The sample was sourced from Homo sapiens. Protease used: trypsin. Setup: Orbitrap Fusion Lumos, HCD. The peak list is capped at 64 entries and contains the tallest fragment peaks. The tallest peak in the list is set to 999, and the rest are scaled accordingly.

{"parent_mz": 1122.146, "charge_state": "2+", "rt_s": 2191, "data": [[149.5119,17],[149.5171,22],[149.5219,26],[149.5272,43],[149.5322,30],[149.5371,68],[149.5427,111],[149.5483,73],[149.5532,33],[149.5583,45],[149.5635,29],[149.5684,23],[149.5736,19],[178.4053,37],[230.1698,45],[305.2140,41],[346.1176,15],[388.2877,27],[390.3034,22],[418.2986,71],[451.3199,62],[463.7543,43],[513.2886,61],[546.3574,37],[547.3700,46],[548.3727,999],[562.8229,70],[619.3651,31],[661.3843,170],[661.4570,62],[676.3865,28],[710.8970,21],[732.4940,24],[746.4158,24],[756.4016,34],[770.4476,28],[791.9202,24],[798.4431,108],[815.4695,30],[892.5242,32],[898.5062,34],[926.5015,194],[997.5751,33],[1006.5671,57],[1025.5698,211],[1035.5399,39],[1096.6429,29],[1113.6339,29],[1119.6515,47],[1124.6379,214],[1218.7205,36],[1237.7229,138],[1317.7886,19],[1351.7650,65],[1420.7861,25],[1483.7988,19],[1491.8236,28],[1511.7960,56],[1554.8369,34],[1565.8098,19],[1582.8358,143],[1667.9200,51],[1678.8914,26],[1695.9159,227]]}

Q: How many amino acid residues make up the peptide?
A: A total of 14 residues.

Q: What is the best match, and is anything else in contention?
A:
1. [TMTpro]-IQDHQVVINC[Carbamidomethyl]AIPK[TMTpro] - very high, 99%

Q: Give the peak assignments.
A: 305.2140 (cleaved tag), 346.1176 (int NC[Carbamidomethyl]A), 390.3034 (a(1)), 418.2986 (b(1)), 451.3199 (y(1)), 546.3574 (b(2)), 548.3727 (y(2)), 562.8229 (b(7) 2+), 619.3651 (b(8) 2+), 661.3843 (b(3)), 661.4570 (y(3)), 676.3865 (b(9) 2+), 732.4940 (y(4)), 756.4016 (b(10) 2+), 770.4476 (a(4)), 791.9202 (b(11) 2+), 798.4431 (b(4)), 892.5242 (y(5)), 898.5062 (a(5)), 926.5015 (b(5)), 997.5751 (a(6)), 1006.5671 (y(6)), 1025.5698 (b(6)), 1096.6429 (a(7)), 1113.6339 (precursor-NH3 2+), 1119.6515 (y(7)), 1124.6379 (b(7)), 1218.7205 (y(8)), 1237.7229 (b(8)), 1317.7886 (y(9)), 1351.7650 (b(9)), 1483.7988 (a(10)), 1511.7960 (b(10)), 1554.8369 (a(11)), 1565.8098 (b(11)-NH3), 1582.8358 (b(11)), 1667.9200 (a(12)), 1678.8914 (b(12)-NH3), 1695.9159 (b(12))